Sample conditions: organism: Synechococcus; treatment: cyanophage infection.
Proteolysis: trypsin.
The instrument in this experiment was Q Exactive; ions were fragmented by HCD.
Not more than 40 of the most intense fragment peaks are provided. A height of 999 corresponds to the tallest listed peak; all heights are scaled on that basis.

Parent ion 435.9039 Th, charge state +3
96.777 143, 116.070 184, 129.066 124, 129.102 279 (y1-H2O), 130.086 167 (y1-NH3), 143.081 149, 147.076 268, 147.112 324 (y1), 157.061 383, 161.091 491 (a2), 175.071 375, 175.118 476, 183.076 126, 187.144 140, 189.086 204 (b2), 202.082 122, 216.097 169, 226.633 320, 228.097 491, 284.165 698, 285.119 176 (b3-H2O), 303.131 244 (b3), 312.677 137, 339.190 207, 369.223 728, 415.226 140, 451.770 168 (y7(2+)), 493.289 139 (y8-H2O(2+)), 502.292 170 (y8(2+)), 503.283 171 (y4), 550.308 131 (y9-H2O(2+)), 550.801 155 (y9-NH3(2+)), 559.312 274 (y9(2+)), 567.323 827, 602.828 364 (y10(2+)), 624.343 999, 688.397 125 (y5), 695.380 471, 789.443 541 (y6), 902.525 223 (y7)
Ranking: {"TSNTITK(+57.02)EQVK": 0.90}
Molecular formula: C54H96N16O21
Share of listed intensity explained: 36%
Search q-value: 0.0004
Order taken from the database: E8-V10